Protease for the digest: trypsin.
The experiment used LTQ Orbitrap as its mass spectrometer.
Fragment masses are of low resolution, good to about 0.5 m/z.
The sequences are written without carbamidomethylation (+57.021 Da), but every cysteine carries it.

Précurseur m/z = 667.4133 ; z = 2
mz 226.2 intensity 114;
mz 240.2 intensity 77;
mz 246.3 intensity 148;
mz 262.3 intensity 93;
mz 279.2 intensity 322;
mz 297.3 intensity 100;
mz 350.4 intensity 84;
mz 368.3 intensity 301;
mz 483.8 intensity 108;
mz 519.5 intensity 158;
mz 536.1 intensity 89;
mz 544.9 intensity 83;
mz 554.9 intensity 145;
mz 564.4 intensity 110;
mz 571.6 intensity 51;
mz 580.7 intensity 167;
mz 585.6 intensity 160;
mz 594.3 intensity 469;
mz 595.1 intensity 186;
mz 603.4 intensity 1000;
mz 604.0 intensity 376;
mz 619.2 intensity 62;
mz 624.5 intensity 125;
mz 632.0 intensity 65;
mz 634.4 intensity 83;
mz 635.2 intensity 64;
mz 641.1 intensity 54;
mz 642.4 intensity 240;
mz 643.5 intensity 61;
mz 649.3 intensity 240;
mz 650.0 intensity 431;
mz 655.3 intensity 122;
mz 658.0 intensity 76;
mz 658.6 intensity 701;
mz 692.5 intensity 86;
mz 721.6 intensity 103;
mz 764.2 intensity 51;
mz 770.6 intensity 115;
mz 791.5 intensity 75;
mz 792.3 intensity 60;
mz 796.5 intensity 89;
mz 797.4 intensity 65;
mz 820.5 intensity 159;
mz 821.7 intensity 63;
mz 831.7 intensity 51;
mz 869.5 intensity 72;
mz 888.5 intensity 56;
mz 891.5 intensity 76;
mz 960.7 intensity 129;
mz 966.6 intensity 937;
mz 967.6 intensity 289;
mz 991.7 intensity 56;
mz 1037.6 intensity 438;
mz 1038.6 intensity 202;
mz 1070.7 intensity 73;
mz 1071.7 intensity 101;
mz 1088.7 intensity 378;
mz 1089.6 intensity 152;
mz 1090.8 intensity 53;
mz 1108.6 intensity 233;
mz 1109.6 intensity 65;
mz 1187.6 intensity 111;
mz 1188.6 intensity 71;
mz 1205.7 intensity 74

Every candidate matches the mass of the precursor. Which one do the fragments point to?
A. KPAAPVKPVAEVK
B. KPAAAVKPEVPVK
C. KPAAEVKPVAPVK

Answer: A
Matches among the b and y ions: 22 for A, 19 for B and 18 for C.

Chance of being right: 99%
Peak identities:
m/z 246.3: y2
m/z 642.4: y6
m/z 770.6: y7
m/z 869.5: y8
m/z 966.6: y9
m/z 483.8: y9(2+)
m/z 1037.6: y10
m/z 519.5: y10(2+)
m/z 1108.6: y11
m/z 554.9: y11(2+)
m/z 1205.7: y12
m/z 603.4: y12(2+)
m/z 226.2: b2
m/z 297.3: b3
m/z 368.3: b4
m/z 564.4: b6
m/z 692.5: b7
m/z 888.5: b9
m/z 1088.7: b11
m/z 544.9: b11(2+)
m/z 1187.6: b12
m/z 624.5: y6-H2O
m/z 279.2: b3-H2O
m/z 350.4: b4-H2O
m/z 1070.7: b11-H2O
m/z 1071.7: b11-NH3
m/z 594.3: b12(2+) or y12-H2O(2+)
m/z 658.6: p-H2O(2+)
m/z 643.5: y6 isotope
m/z 967.6: y9 isotope
m/z 1038.6: y10 isotope
m/z 1089.6: b11 isotope
m/z 1109.6: y11 isotope